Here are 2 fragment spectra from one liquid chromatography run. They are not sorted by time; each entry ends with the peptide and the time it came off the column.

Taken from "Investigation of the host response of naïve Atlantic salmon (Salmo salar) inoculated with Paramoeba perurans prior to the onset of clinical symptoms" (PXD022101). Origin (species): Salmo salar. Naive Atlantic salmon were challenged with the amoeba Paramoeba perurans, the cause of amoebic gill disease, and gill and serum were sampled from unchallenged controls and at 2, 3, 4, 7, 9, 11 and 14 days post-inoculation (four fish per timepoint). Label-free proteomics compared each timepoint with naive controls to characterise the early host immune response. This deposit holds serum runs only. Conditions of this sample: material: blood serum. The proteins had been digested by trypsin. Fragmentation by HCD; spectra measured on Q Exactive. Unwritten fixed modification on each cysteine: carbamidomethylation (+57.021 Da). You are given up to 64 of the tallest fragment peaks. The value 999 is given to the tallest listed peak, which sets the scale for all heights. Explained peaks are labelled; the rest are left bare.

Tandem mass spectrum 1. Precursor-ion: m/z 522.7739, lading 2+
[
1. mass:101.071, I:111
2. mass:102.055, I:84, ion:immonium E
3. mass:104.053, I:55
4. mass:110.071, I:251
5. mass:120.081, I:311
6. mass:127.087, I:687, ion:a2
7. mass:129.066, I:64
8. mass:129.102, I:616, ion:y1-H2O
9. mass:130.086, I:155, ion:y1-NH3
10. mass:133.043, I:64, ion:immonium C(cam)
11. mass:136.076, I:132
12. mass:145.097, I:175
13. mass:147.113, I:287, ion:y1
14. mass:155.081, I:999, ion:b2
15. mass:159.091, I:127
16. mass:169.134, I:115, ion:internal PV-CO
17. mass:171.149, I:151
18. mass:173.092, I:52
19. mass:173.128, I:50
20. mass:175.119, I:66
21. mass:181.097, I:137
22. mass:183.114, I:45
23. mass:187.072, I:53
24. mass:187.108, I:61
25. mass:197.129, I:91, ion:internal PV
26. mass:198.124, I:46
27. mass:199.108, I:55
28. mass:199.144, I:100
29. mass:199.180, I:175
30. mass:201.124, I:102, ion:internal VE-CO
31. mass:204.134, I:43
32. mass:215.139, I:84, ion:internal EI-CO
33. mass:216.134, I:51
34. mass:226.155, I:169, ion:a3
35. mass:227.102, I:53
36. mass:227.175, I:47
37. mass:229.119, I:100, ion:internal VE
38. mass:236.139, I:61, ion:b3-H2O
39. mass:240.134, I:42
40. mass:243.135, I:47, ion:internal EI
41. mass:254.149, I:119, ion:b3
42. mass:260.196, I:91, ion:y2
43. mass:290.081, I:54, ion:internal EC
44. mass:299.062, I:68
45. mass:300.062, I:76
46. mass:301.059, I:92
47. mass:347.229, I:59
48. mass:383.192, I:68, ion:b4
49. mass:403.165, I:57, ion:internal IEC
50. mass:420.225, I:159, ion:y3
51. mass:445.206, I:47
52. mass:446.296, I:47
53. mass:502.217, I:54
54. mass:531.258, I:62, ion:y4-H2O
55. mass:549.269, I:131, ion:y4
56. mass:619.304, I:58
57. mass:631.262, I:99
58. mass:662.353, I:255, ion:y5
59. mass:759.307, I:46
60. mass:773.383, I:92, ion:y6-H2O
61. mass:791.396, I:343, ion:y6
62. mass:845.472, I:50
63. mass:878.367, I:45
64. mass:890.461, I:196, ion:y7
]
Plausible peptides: {"GPVEIECLK": 0.99}
Retention time: 27.2 min

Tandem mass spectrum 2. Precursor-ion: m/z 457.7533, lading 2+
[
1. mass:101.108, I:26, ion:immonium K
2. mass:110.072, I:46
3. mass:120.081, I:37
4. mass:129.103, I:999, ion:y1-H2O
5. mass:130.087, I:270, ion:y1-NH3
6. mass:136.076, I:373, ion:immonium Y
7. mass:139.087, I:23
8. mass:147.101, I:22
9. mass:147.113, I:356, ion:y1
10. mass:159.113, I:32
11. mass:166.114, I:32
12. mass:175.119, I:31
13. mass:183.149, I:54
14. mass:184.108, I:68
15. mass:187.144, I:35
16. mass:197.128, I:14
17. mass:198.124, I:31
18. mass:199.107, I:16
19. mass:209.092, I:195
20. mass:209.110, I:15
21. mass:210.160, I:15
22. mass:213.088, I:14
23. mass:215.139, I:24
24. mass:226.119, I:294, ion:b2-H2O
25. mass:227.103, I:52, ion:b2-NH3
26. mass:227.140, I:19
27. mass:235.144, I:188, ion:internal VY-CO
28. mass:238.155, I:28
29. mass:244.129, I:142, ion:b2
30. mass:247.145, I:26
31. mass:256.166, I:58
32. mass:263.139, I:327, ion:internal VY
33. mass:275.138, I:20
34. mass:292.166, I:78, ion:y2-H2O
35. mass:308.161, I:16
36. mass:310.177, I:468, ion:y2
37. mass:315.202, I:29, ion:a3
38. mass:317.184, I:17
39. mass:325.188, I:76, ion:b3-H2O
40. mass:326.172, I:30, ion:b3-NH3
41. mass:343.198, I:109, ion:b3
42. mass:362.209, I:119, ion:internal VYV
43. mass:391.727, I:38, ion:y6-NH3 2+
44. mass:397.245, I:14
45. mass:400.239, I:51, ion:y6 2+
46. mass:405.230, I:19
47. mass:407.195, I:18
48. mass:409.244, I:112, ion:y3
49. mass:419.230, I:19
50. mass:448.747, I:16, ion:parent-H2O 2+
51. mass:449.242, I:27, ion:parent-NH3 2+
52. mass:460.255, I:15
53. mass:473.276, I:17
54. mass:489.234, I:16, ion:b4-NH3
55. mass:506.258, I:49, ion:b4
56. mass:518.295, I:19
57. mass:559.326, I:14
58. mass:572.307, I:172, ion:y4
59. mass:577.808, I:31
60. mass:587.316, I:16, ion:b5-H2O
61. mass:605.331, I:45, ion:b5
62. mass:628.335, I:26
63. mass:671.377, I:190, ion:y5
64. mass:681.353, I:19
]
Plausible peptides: {"DKVYVYK": 0.99}
Retention time: 14.0 min